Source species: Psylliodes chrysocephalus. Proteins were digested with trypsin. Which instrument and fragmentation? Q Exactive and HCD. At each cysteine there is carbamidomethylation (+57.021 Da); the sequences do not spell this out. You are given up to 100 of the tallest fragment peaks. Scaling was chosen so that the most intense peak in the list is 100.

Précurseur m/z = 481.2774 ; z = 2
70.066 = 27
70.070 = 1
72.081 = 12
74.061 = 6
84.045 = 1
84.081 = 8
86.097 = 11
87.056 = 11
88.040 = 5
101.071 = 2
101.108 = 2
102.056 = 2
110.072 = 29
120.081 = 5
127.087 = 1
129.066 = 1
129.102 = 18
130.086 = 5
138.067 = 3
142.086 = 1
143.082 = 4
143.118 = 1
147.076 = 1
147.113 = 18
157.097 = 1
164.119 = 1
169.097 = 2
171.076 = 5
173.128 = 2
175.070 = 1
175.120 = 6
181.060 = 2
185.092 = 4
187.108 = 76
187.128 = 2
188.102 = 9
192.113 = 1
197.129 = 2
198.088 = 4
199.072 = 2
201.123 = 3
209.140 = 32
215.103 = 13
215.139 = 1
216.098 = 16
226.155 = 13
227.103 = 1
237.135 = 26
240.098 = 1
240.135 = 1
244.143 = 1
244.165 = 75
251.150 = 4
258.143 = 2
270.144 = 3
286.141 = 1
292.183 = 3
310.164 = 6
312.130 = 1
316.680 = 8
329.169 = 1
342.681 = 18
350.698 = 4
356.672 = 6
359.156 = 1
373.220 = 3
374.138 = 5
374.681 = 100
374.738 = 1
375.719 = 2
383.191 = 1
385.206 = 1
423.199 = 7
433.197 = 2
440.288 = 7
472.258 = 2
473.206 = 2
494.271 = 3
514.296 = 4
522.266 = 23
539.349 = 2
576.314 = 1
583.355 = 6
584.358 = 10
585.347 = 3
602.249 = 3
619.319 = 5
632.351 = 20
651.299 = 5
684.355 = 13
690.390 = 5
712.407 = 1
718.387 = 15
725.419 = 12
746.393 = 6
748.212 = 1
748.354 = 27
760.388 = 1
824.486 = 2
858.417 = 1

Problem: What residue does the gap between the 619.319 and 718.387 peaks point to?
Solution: gap=99.068; residue=valine (V); residue mass=99.068

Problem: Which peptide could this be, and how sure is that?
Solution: HVGEVPVPK (0.99)

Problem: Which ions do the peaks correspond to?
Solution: 70.07 = immonium P, 72.08 = immonium V, 84.05 = immonium E-H2O, 84.08 = immonium K-NH3, 101.11 = immonium K, 102.06 = immonium E, 110.07 = immonium H, 129.10 = y1-H2O, 130.09 = y1-NH3, 147.11 = y1, 209.14 = a2, 226.16 = y2-H2O, 237.14 = b2, 244.17 = y2, 286.14 = VGE internal, 310.16 = b6^2, 383.19 = GEVP internal, 385.21 = VGEV internal, 423.20 = b4, 440.29 = y4, 494.27 = a5, 522.27 = b5, 619.32 = b6, 690.39 = a7, 718.39 = b7, 725.42 = y7, 824.49 = y8

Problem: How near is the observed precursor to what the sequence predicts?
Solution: A theoretical m/z of 481.2769 puts the error at +1.0 ppm.